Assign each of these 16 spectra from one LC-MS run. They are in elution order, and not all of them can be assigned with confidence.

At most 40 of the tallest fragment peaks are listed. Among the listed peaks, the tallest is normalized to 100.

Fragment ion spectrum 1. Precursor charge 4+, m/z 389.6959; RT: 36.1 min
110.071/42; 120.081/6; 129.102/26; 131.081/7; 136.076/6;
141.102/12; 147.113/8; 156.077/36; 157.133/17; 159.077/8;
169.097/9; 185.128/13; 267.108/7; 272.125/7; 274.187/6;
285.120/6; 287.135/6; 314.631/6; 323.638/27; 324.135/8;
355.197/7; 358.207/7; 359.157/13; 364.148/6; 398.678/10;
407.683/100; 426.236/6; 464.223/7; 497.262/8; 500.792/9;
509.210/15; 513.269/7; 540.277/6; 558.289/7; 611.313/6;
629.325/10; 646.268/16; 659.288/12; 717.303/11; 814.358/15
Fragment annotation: {"y1 +H": 156.077, "y2 +E": 285.120, "y4 +SH": 509.210, "y5 +H": 646.268, "y5++": 323.638, "y6 +A": 717.303, "y6++": 359.157, "y7 +P": 814.358, "y7++": 407.683, "y7+++": 272.125, "y8++ +I": 464.223, "b2 +LA": 185.128, "b6": 558.289, "b7 +A": 629.325, "y2-H2O": 267.108, "y5-H2O++": 314.631, "y7-H2O++": 398.678, "b5-H2O": 426.236, "b6-H2O": 540.277, "b7-H2O": 611.313, "a2": 157.133, "internal AS-CO": 131.081, "internal PA-CO": 141.102, "internal AS": 159.077, "internal PA": 169.097, "internal ATN": 287.135, "internal PAHSHE": 659.288, "H immonium": 110.071}
Call: LASATNAIPAHSHEH 0.99
Monoisotopic mass: 1554.7539 Da
Bond coverage: 9 of 14
Residues whose order the peaks leave open: L1-A2, S3-N6, S12-H13

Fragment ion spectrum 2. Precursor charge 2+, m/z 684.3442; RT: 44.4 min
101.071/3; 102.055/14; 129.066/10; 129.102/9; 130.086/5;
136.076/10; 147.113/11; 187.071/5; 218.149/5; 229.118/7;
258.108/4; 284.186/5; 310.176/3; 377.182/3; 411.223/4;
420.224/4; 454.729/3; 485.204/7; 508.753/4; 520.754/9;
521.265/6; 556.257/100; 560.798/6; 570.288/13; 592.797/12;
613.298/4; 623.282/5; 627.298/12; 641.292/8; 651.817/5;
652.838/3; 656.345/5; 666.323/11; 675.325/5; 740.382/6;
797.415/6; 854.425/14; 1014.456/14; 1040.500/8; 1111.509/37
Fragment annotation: {"y1 +K": 147.113, "y2 +A": 218.149, "y7": 797.415, "y9 +DQ": 1040.500, "y9++": 520.754, "y10++ +V": 570.288, "b2 +ID": 229.118, "y1-H2O": 129.102, "y1-NH3": 130.086, "y8-NH3++": 454.729, "b3-H2O": 310.176, "Q immonium": 101.071, "E immonium": 102.055}
Call: IDVDQHEELAAK 0.90
Monoisotopic mass: 1366.6729 Da
Bond coverage: 5 of 11
Residues whose order the peaks leave open: I1-D2, D4-Q5, H6-A10
Looks chimeric with: AGEPC[Carbamidomethyl]NLSETYK [z=2] - b2 129.066, b3 258.108, y3 411.223, y5 627.298, y6 740.382, y7 854.425, y8 1014.456, y9 1111.509

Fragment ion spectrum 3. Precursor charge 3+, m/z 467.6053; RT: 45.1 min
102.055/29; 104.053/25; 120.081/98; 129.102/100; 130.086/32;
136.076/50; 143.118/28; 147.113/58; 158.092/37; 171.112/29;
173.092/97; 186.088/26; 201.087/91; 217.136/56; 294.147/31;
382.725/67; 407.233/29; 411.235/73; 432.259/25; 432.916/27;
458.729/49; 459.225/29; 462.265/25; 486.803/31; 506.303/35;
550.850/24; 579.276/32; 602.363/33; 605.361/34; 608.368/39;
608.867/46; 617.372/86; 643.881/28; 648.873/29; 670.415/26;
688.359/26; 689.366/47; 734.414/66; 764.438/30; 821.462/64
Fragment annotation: {"y1 +K": 147.113, "y8++": 486.803, "y9++ +K": 550.850, "y10++ +D": 608.368, "y11++ +A": 643.881, "b2 +NA": 186.088, "b6": 689.366, "y1-H2O": 129.102, "y1-NH3": 130.086, "a2": 158.092, "F immonium": 120.081, "y10++ 13C": 608.867}
Call: NADKFIRPLQAK 0.99
Monoisotopic mass: 1399.7936 Da
Bond coverage: 6 of 11
Residues whose order the peaks leave open: F5-I6, R7-A11

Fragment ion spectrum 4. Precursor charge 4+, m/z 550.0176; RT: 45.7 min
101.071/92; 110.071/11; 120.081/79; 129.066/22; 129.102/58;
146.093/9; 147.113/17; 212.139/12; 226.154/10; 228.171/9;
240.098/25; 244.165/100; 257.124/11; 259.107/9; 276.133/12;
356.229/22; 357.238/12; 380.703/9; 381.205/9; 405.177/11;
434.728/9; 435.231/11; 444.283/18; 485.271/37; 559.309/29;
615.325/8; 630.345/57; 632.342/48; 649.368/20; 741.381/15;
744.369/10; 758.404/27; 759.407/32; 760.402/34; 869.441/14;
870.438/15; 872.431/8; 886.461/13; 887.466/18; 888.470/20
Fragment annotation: -
Call: no confident match
Several fragments fit a peptide of similar m/z: KVQEFQQQADSLPK [z=3] - y1 147.113, b2 228.171, y2 244.165, b3 356.229, y4 444.283, b4 485.271, y5 559.309, y6 630.345, b5 632.342, y7 758.404, b6 760.402, y8 886.461

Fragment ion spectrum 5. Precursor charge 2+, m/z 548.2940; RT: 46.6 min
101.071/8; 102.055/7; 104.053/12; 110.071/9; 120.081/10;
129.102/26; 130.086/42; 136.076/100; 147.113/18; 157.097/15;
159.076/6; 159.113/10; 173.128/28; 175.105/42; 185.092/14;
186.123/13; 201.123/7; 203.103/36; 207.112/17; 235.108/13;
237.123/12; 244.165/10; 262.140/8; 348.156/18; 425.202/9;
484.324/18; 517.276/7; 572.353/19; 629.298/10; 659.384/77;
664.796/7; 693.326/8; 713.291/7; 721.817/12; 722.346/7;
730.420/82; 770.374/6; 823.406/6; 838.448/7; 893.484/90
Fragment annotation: {"y5": 572.353, "y6 +S": 659.384, "y7 +A": 730.420, "y8 +Y": 893.484, "b2 +TT": 203.103, "b2-H2O": 185.092, "b3-H2O": 348.156, "a2": 175.105, "internal AS": 159.076, "internal YA-CO": 207.112, "internal YA": 235.108, "Y immonium": 136.076}
Call: TTYASGNIIR 0.90
Monoisotopic mass: 1094.5720 Da
Bond coverage: 4 of 9
Species: Bacteroides intestinalis
Residues whose order the peaks leave open: G6-R10

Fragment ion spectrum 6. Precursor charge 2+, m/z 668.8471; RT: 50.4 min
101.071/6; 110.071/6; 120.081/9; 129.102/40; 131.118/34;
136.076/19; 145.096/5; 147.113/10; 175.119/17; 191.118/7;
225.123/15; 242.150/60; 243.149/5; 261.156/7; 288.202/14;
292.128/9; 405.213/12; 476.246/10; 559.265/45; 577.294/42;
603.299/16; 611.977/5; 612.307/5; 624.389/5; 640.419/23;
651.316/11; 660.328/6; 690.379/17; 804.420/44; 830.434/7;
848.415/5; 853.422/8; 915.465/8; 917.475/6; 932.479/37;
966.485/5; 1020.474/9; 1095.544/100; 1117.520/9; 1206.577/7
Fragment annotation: {"y1 +R": 175.119, "y4 +ATE": 476.246, "y5 +T": 577.294, "y6 +I": 690.379, "y7 +N": 804.420, "y9 +YQ": 1095.544, "y10++ +Q": 612.307, "b2 +LQ": 242.150, "b3 +Y": 405.213, "b8": 932.479, "y10-NH3": 1206.577, "y10-H2O++": 603.299, "b2-NH3": 225.123, "b8-NH3": 915.465, "p-NH3++": 660.328, "internal QY": 292.128, "Q immonium": 101.071, "Y immonium": 136.076}
Call: LQYQNITATER 0.99
Monoisotopic mass: 1335.6783 Da
Bond coverage: 9 of 10
Species: Bacteroides intestinalis
Residues whose order the peaks leave open: T9-E10

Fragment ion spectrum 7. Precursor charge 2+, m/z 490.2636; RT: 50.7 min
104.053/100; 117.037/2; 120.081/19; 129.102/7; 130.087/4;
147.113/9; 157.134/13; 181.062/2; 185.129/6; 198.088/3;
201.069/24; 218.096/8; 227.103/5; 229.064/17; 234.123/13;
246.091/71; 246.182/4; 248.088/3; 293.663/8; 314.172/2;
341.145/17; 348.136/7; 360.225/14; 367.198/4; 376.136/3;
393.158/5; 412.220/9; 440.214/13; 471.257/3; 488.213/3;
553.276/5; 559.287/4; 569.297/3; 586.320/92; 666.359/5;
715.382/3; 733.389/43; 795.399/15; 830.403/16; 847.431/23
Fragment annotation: {"y4": 553.276, "y5 +L": 666.359, "y6 +E": 795.399, "b2 +AI": 185.129, "b3 +E": 314.172, "a2": 157.134}
Call: AIELYNTR 0.85; LAEISGFSR 0.05
Monoisotopic mass: 978.5134 Da
Bond coverage: 3 of 7
Residues whose order the peaks leave open: A1-I2, Y5-R8
Looks chimeric with: MNFPENVK [z=2] - y1 147.113, b2 246.091, y2 246.182, y3 360.225, b3 393.158, y5 586.320, y6 733.389, y7 847.431

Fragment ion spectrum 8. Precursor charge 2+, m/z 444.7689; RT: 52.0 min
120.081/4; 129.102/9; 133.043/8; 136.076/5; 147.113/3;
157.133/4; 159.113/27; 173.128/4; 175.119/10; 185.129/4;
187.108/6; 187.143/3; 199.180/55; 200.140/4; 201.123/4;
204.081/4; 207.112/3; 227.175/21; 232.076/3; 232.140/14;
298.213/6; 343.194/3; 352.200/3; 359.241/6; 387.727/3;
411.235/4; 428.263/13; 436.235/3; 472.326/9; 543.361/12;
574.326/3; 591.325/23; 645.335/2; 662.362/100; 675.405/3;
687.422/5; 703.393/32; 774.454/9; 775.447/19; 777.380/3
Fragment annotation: {"y1 +R": 175.119, "y4 +GPV": 428.263, "y5 +Y": 591.325, "y6 +A": 662.362, "y7 +I": 775.447, "b2 +II": 227.175, "b3 +A": 298.213, "y4-NH3": 411.235, "y6-NH3": 645.335, "a2": 199.180, "internal IA-CO": 157.133, "internal IA": 185.129, "Y immonium": 136.076}
Call: IIAYGPVR 0.99
Monoisotopic mass: 887.5229 Da
Bond coverage: 5 of 7
Residues whose order the peaks leave open: G5-V7
Looks chimeric with: SVC[Carbamidomethyl]AILAR [z=2] - b2 187.108, y3 359.241, y4 472.326, y5 543.361, y6 703.393

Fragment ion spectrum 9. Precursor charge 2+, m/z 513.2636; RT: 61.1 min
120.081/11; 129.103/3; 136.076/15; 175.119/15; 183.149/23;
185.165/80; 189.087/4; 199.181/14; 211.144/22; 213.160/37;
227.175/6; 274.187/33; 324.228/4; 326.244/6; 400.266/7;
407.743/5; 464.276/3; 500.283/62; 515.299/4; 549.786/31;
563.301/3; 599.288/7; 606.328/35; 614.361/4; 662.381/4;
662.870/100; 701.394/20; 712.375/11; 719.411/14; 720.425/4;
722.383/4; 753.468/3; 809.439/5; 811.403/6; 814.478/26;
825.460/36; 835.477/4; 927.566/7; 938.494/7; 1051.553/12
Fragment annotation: {"y5": 563.301, "y6 +V": 662.381, "y7 +F": 809.439, "y1-H2O": 129.103, "a2": 189.087, "F immonium": 120.081}
Call: DTFVDTSLK 0.90
Monoisotopic mass: 1024.5077 Da
Bond coverage: 3 of 8
Residues whose order the peaks leave open: D1-T2, D5-K9

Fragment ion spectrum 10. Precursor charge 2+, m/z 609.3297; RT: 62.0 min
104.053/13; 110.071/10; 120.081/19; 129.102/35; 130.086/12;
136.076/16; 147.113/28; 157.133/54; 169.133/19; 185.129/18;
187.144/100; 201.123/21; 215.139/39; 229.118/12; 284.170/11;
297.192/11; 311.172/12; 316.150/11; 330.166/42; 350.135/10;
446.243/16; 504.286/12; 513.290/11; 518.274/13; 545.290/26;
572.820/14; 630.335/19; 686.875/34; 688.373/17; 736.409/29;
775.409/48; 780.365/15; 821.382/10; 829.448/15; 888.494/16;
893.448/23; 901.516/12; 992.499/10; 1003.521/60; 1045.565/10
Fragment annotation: {"y1 +K": 147.113, "y2 +H": 284.170, "y4 +SF": 518.274, "y6 +AV": 688.373, "y7 +S": 775.409, "y8 +I": 888.494, "y9 +D": 1003.521, "b2 +TL": 215.139, "b3 +D": 330.166, "y1-H2O": 129.102, "y1-NH3": 130.086, "a2": 187.144, "internal IS": 201.123, "internal LD": 229.118, "internal DIS": 316.150, "H immonium": 110.071, "F immonium": 120.081}
Call: TLDISAVSFHK 0.99
Monoisotopic mass: 1216.6452 Da
Bond coverage: 7 of 10
Residues whose order the peaks leave open: T1-L2, A6-V7, S8-F9

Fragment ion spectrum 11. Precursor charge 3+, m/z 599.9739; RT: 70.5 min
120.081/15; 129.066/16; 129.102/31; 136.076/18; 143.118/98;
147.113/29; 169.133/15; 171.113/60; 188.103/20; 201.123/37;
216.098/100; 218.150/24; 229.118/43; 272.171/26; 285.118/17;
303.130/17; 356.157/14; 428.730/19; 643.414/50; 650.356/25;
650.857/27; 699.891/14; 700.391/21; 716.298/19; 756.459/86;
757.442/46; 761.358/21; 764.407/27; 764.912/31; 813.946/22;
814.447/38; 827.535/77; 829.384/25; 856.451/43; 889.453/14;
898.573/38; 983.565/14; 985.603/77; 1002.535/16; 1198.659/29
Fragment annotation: {"y7": 856.451, "y7++": 428.730, "b6": 716.298, "b7 +L": 829.384, "Y immonium": 136.076}
Call: HYQTGELIPDELVQR 0.60
Looks chimeric with: TNSAALAQILAK [z=2] - y1 147.113, b2 216.098, y2 218.150, b3 303.130, y6 643.414, y8 827.535, y9 898.573, y10 985.603

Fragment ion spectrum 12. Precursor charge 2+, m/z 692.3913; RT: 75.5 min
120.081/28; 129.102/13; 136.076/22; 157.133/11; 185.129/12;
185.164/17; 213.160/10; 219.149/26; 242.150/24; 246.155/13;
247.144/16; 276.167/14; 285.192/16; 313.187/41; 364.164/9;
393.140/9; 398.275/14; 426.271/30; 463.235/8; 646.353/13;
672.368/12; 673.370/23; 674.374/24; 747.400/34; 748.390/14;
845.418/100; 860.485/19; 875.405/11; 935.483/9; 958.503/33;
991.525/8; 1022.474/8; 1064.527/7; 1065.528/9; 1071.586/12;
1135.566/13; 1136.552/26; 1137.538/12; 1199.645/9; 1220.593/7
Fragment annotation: {"y3 +C[Carbamidomethyl]GK": 364.164, "y4 +V": 463.235, "y8": 845.418, "y9 +L": 958.503, "y10 +I": 1071.586, "y12 +GA": 1199.645, "b2 +IA": 185.129, "b3 +G": 242.150, "b4 +A": 313.187, "b5 +I": 426.271, "y1-H2O": 129.102, "a2": 157.133, "a4": 285.192, "a5": 398.275}
Call: IAGAILPGVEVC[Carbamidomethyl]GK 0.90
Monoisotopic mass: 1382.7592 Da
Bond coverage: 7 of 13
Species: Bacteroides intestinalis
Residues whose order the peaks leave open: I1-A2, P7-E10, C12-K14
Looks chimeric with: YGGDMLTSVVDAR [z=2] - y2 246.155, b4 393.140, y6 646.353, y7 747.400, y8 860.485, y9 991.525, y12 1220.593

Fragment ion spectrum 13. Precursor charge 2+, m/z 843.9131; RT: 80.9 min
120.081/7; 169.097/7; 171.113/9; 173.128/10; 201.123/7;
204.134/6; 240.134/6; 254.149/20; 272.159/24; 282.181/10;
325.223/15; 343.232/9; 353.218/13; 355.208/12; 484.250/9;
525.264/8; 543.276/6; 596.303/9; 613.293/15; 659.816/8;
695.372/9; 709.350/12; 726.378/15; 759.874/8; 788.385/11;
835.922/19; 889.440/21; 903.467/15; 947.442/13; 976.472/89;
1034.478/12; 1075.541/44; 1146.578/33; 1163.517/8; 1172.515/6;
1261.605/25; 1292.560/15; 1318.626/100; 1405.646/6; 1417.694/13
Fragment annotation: {"y7": 947.442, "y8 +S": 1034.478, "y9 +E": 1163.517, "y10 +E": 1292.560, "y11 +I": 1405.646, "y12++ +L": 759.874, "b2 +AP": 169.097, "b3 +L": 282.181}
Call: APLIEESPLC[Carbamidomethyl]IEC[Carbamidomethyl]R 0.90
Monoisotopic mass: 1685.8117 Da
Bond coverage: 6 of 13
Residues whose order the peaks leave open: A1-P2, P8-R14

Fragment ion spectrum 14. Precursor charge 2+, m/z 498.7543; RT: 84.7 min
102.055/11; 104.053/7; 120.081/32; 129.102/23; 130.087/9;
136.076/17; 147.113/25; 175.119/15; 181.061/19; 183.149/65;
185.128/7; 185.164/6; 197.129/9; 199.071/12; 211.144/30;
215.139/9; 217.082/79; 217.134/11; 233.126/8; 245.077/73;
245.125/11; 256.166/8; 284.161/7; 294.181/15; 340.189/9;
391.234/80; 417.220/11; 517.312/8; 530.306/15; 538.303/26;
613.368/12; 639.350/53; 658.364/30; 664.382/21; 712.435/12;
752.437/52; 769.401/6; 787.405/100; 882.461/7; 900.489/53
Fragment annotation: {"y1 +K": 147.113, "y2 +F": 294.181, "y3 +P": 391.234, "y4 +F": 538.303, "y5 +T": 639.350, "y6 +I": 752.437, "b2 +DE": 245.077, "y1-H2O": 129.102, "y1-NH3": 130.087, "a2": 217.082, "internal IT-H2O": 197.129, "internal IT": 215.139, "E immonium": 102.055, "F immonium": 120.081}
Call: DEITFPFK 0.99
Monoisotopic mass: 995.4964 Da
Bond coverage: 6 of 7
Residues whose order the peaks leave open: D1-E2

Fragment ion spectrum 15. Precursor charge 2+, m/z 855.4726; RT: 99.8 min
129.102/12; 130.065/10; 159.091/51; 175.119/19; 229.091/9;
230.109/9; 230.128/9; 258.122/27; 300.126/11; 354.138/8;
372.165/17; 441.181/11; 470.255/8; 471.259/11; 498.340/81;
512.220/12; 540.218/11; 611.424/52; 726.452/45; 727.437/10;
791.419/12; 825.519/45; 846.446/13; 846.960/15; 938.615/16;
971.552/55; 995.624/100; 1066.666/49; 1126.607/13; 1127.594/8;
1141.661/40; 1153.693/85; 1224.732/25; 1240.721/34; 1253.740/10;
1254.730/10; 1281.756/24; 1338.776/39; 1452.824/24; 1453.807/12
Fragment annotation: {"y1 +R": 175.119, "y4 +PLI": 498.340, "y5 +I": 611.424, "y6 +D": 726.452, "y7 +V": 825.519, "y9 +GL": 995.624, "y10 +A": 1066.666, "y11 +S": 1153.693, "y12 +A": 1224.732, "y13 +G": 1281.756, "y14 +G": 1338.776, "y15 +N": 1452.824, "b2 +WA": 258.122, "b3 +N": 372.165, "b6-NH3": 540.218, "a2": 230.128, "p-NH3++": 846.960, "internal NGG": 229.091, "W immonium": 159.091}
Call: WANGGASAGLVDIPLIR 0.99
Monoisotopic mass: 1708.9261 Da
Bond coverage: 12 of 16
Residues whose order the peaks leave open: W1-A2, G9-L10, P14-I16
Looks chimeric with: GVSQVVGLPVDVSSVIR [z=2] - b5 471.259, y9 971.552, y11 1141.661, y12 1240.721

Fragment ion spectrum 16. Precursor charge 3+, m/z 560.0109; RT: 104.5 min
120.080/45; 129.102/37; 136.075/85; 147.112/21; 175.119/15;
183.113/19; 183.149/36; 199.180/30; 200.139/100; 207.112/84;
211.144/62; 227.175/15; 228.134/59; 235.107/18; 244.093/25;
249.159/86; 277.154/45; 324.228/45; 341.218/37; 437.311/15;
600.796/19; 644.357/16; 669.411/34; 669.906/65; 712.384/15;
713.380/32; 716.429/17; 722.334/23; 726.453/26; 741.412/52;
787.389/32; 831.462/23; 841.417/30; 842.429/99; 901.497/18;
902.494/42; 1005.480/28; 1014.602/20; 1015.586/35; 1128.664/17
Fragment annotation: {"y1 +K": 147.112, "y7": 716.429, "y10 +IAN": 1014.602, "y13++ +PLI": 669.411, "b2 +NL": 228.134, "b3 +L": 341.218, "y1-H2O": 129.102, "a2": 200.139, "internal LLP": 324.228, "internal LLPL": 437.311}
Call: NLLPLIIANGGVDKIK 0.90
Monoisotopic mass: 1677.0189 Da
Bond coverage: 5 of 15
Residues whose order the peaks leave open: N1-L2, P4-I6, I7-N9, G10-I15

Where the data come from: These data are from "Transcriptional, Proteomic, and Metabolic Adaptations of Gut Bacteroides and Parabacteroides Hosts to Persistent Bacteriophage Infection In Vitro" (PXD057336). The digestion used trypsin. Instrument: Orbitrap Exploris 480 (fragmentation by HCD).